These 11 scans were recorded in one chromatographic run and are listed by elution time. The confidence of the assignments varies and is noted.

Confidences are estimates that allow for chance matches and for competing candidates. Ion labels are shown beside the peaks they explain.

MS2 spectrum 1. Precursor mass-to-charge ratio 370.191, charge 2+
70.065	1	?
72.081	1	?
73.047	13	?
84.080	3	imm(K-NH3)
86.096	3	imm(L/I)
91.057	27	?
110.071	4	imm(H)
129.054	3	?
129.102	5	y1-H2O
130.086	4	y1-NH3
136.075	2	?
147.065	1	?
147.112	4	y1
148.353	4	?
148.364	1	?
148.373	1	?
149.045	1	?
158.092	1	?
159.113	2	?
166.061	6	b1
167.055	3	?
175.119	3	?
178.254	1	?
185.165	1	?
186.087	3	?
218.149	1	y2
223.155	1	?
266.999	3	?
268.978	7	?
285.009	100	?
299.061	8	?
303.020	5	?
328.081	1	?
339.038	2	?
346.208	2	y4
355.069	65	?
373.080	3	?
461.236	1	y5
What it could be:
#1 [+27.9949]-HIDAGAK (possible)

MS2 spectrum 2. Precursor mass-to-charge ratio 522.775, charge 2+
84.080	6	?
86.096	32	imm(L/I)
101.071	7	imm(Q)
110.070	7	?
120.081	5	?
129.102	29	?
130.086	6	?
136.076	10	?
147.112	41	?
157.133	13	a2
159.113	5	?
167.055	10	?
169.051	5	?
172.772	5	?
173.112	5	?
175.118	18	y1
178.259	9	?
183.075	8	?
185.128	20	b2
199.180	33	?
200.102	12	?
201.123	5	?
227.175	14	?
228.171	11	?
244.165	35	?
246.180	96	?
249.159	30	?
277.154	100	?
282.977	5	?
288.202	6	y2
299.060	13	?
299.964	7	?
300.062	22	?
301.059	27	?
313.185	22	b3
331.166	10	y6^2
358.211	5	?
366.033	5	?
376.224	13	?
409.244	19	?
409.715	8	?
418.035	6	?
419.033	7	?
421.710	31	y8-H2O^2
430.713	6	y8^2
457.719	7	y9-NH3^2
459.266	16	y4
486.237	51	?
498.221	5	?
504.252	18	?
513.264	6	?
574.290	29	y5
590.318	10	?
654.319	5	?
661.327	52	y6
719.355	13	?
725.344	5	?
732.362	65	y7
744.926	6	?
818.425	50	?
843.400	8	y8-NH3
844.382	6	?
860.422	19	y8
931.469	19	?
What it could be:
#1 IAQASN[+0.9840]GNLR (confident)
Calculated mass: 1043.5360 Da

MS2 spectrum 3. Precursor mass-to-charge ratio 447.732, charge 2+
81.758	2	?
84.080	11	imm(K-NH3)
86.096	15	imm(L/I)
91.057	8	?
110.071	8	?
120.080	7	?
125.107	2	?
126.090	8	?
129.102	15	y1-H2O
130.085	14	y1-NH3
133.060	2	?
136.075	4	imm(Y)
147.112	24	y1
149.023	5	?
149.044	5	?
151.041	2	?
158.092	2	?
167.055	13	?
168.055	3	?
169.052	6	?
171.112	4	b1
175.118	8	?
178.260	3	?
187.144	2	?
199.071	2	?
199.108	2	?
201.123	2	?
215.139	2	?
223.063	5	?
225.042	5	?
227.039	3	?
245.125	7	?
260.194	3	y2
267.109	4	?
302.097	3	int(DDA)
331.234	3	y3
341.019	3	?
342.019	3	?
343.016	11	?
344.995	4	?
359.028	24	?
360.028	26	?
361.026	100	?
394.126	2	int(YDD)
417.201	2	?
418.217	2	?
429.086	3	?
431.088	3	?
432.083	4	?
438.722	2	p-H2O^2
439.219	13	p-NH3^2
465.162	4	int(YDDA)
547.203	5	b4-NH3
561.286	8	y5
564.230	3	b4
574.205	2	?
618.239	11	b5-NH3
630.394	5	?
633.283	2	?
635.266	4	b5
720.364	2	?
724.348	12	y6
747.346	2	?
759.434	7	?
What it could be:
#1 [+42.0106]-KYDDAIK (probable)
Calculated mass: 893.4494 Da

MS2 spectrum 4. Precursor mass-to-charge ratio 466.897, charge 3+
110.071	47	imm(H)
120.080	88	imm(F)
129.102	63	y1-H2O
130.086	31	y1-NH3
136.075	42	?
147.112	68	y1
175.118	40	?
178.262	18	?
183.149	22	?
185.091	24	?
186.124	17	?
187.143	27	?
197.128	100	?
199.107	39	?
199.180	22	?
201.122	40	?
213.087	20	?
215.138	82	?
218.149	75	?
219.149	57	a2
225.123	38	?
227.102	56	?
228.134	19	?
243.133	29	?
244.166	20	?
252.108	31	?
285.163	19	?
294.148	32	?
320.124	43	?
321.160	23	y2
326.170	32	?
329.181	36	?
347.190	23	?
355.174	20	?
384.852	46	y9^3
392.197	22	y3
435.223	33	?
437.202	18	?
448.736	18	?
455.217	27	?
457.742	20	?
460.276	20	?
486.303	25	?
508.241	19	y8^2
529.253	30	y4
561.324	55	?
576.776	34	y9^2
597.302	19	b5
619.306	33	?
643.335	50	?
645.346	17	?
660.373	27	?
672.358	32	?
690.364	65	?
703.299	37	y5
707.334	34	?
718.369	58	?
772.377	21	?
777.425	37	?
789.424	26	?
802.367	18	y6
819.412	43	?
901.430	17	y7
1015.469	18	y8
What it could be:
#1 FVHNVVC[+71.0371]HAC[+71.0371]K (probable)

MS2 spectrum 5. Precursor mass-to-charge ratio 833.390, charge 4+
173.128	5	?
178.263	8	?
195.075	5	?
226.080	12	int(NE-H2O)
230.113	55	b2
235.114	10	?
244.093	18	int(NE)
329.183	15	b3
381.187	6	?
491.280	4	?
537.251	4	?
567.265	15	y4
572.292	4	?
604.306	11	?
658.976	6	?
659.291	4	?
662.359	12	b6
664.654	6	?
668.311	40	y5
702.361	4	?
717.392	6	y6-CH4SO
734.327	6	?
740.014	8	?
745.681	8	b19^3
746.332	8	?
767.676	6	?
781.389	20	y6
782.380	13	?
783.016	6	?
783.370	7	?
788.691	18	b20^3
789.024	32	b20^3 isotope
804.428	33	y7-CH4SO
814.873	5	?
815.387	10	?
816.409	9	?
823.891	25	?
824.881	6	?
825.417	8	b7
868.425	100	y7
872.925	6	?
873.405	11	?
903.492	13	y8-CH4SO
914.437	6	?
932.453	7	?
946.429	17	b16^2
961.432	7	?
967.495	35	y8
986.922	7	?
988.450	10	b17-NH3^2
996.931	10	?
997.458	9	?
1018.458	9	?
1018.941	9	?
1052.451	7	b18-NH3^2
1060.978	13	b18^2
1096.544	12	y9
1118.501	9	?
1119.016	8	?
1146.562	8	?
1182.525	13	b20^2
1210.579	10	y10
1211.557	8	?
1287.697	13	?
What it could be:
#1 TQVPHVYTM[+31.9898]SPTKEEMTQNEVSITC[+71.0371]M[+15.9949]VK (unlikely)
#2 TQVPHVYTMSPTKEEM[+31.9898]TQNEVSITC[+71.0371]M[+15.9949]VK (unlikely)
Localization is not certain.

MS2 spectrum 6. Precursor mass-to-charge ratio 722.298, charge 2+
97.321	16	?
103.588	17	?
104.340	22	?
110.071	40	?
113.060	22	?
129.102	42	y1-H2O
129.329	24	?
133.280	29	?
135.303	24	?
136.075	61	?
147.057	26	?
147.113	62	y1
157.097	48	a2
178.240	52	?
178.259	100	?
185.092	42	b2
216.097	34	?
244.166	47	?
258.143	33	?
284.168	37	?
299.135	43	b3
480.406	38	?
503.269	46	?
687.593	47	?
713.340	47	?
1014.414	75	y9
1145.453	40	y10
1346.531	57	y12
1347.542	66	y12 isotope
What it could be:
#1 PSNMDDNTSGFMK (probable)
Calculated mass: 1442.5806 Da; Specificity: one end was not made by the enzyme

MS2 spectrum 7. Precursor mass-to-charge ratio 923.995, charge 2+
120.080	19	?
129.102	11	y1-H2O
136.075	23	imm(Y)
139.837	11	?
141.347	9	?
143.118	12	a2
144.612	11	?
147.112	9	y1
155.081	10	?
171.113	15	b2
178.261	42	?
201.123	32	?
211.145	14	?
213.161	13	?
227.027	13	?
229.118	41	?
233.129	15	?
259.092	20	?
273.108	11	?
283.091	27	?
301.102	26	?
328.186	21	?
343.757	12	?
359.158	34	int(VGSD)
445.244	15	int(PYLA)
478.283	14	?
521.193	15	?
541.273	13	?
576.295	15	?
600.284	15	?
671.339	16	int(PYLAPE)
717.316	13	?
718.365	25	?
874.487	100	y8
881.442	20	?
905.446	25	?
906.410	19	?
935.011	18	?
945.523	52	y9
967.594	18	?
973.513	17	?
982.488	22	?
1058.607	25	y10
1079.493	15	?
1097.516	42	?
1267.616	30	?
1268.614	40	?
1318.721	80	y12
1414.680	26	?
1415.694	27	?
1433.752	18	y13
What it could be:
#1 GIVGSDPYLAPEVITSTK (probable)
Calculated mass: 1845.9724 Da; Specificity: one end was not made by the enzyme

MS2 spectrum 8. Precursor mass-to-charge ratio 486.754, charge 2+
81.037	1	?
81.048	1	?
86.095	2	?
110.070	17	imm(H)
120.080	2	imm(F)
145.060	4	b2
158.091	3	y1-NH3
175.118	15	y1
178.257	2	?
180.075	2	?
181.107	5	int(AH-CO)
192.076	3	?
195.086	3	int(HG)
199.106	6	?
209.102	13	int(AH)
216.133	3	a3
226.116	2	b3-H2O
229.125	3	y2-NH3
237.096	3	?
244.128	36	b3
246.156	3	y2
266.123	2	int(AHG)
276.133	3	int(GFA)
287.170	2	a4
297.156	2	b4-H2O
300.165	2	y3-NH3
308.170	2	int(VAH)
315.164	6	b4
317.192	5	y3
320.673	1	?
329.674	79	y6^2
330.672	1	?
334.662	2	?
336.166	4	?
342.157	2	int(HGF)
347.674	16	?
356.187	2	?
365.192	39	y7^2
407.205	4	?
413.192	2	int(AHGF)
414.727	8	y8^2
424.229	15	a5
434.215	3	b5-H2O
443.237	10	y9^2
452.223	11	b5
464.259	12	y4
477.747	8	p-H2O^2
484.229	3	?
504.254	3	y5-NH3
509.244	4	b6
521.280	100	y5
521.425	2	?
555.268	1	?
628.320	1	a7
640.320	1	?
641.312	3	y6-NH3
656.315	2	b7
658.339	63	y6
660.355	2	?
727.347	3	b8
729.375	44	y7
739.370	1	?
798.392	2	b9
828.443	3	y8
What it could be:
#1 SGVAHGFAAR (confident)
Calculated mass: 971.4937 Da; Specificity: one end was not made by the enzyme

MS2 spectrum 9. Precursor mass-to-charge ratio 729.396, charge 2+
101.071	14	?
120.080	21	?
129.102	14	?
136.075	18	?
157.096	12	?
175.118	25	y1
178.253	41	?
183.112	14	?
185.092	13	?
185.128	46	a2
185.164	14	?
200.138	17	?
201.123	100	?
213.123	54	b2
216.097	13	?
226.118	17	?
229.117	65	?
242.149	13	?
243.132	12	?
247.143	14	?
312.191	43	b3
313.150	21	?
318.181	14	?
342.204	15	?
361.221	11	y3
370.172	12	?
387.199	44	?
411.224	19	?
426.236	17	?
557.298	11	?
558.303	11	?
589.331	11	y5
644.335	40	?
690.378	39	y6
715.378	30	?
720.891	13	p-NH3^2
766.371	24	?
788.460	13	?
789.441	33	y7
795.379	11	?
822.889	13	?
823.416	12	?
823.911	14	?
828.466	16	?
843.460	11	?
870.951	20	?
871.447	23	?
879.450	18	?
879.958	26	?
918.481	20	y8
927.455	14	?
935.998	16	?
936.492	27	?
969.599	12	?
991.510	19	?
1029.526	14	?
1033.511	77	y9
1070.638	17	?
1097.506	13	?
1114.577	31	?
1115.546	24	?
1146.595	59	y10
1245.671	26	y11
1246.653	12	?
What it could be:
#1 [+42.0106]-GIVLDEVTEVSVR (probable)
Calculated mass: 1456.7773 Da

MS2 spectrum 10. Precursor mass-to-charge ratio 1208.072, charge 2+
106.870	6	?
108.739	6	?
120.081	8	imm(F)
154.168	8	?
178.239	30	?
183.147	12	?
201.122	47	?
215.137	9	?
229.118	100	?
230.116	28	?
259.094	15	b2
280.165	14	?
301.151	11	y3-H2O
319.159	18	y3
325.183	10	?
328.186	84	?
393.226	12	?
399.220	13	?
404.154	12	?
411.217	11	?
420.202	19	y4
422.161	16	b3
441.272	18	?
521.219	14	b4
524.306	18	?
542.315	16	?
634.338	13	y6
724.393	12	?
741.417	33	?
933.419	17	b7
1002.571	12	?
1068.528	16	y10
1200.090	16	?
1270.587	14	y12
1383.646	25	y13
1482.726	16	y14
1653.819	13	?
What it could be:
#1 [+42.0106]-DTYVQFHVLSDTGFETLTGDK (probable)
Calculated mass: 2414.1278 Da

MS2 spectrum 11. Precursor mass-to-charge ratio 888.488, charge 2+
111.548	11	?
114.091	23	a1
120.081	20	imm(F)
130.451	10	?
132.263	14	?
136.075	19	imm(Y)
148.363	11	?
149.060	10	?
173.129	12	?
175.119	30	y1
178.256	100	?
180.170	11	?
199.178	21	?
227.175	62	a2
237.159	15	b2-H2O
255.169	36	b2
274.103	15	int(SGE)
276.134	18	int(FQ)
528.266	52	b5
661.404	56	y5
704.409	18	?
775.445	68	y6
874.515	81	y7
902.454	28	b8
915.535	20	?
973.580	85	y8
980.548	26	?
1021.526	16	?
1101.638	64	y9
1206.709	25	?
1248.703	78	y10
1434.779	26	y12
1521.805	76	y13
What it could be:
#1 [+42.0106]-VLSGEFQVVNPYLLR (likely)

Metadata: Proteins were subjected to digestion with trypsin. Precursor fragmentation: HCD.